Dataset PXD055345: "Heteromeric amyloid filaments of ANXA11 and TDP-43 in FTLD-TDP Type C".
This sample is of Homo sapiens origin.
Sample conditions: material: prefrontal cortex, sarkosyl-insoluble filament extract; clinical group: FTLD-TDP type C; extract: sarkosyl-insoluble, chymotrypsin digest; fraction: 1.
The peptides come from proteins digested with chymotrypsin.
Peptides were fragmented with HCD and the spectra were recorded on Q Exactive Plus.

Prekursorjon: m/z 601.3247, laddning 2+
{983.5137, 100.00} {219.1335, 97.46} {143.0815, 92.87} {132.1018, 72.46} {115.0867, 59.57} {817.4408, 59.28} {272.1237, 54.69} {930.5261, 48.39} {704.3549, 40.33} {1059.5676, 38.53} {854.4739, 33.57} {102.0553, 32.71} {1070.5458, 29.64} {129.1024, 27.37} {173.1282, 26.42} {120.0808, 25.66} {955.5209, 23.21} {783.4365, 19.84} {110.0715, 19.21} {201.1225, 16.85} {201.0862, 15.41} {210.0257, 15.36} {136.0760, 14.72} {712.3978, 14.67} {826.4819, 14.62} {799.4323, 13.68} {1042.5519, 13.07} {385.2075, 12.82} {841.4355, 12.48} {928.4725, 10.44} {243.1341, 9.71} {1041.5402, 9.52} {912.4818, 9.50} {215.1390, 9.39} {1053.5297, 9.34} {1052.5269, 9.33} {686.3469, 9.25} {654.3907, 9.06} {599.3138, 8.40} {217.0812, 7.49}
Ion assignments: 132.1018 is y1 +L, 219.1335 is y2 +S, 704.3549 is y6, 817.4408 is y7 +L, 930.5261 is y8 +L, 1059.5676 is y9 +E, 143.0815 is b2 +AA, 272.1237 is b3 +E, 385.2075 is b4 +L, 654.3907 is b6 +LR, 783.4365 is b7 +E, 854.4739 is b8 +A, 983.5137 is b9 +E, 1070.5458 is b10 +S, 201.1225 is y2-H2O, 686.3469 is y6-H2O, 799.4323 is y7-H2O, 1052.5269 is b10-H2O, 1053.5297 is b10-NH3, 115.0867 is a2, 826.4819 is a8, 955.5209 is a9, 1042.5519 is a10, 201.0862 is internal AE, 215.1390 is internal EL-CO, 217.0812 is internal ES, 243.1341 is internal EL, 102.0553 is imm. E
Peptide: AAELLREAESL
Certainty: 0.99
Competing matches: nothing close
PTMs: none; Calculated monoisotopic mass: 1200.6350 Da; Cleavages seen: 9 of 10; Protein match: T-complex protein 1 subunit beta (CCT2, P78371); Protein's organism: Homo sapiens